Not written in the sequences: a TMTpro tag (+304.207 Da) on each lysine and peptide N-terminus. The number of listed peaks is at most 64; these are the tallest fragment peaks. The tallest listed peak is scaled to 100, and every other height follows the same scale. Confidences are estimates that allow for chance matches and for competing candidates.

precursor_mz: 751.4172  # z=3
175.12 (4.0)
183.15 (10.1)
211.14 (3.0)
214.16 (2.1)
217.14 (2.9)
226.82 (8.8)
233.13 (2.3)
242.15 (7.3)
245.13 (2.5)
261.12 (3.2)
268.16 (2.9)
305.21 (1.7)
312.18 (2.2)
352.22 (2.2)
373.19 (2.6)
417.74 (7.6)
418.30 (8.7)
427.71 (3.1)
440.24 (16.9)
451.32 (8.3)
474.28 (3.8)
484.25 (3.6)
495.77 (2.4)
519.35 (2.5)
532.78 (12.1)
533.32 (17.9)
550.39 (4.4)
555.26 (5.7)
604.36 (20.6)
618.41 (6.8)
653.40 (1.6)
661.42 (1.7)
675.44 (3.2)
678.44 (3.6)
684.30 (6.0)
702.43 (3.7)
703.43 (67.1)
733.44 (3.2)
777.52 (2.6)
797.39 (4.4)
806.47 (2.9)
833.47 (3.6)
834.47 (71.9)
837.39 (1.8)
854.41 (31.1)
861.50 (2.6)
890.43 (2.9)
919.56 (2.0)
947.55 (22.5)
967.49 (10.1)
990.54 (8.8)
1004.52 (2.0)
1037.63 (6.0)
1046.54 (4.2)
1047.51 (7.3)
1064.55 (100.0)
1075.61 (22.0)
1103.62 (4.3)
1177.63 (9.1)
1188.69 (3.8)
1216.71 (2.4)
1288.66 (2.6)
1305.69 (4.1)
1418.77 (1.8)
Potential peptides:
1. LN[Deamidated]AVMIQIPIGLEDQHR (confidence 99%)
Formula: C93[13C]7H167N25[15N]2O29S | Calculated mass: 2251.2319 Da | Precursor error: -1.0 ppm | Cleavages seen: 16 of 16 | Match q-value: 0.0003 | Protein: Elongation factor G 2 (fusA2, Q6MP77) | Protein's organism: Bdellovibrio bacteriovorus | Stretches of unproven order: none
Fragment ions: 175.12 [y1], 183.15 [IP-CO internal], 211.14 [IP internal], 214.16 [IQ-CO internal], 217.14 [MI-CO internal], 242.15 [IQ internal], 245.13 [MI internal], 268.16 [PIG internal], 305.21 [tag ion], 312.18 [y2], 373.19 [MIQ internal], 418.30 [b1], 427.71 [y7 2+], 440.24 [y3], 484.25 [y8 2+], 532.78 [y9 2+], 533.32 [b2], 555.26 [y4], 604.36 [b3], 675.44 [a4], 684.30 [y5], 703.43 [b4], 797.39 [y6], 806.47 [a5], 834.47 [b5], 837.39 [y7-NH3], 854.41 [y7], 919.56 [a6], 947.55 [b6], 967.49 [y8], 1046.54 [y9-H2O], 1064.55 [y9], 1075.61 [b7], 1177.63 [y10], 1188.69 [b8], 1288.66 [y11-NH3], 1305.69 [y11], 1418.77 [y12]

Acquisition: Peptides were generated by digestion with trypsin. Note that the instrument was Orbitrap Fusion Lumos.